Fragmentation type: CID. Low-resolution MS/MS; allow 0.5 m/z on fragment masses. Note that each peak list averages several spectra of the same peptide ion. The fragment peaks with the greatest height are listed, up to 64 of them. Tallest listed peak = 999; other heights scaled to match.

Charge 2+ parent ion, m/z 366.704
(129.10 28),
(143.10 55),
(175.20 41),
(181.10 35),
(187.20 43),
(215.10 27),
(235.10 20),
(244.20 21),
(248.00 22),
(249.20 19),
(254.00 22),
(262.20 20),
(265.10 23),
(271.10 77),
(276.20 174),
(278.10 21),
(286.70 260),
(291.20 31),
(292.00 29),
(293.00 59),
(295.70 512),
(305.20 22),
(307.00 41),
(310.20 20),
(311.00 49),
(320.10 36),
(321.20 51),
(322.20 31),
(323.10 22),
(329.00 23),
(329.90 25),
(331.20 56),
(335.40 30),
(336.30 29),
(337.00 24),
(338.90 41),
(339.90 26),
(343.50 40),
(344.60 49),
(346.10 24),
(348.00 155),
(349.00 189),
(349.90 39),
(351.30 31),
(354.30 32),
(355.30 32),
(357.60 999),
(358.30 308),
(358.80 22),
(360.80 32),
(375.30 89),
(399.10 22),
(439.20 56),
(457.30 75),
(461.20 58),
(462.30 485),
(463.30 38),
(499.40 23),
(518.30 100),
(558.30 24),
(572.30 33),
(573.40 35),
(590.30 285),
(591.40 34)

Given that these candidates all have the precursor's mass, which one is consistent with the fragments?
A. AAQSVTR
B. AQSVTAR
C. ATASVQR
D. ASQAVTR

It's A: AAQSVTR. Matching the b and y ions to the spectrum gives 12 for A, 4 for B, 4 for C and 8 for D.

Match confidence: 0.99
What each peak is: 143.10 -> b2 | 175.20 -> y1 | 271.10 -> b3 | 276.20 -> y2 | 286.70 -> y5-H2O++ | 295.70 -> y5++ | 357.60 -> precursor-H2O++ | 375.30 -> y3 | 457.30 -> b5 | 462.30 -> y4 | 463.30 -> y4 13C | 558.30 -> b6 | 572.30 -> y5-H2O | 590.30 -> y5 | 591.40 -> y5 13C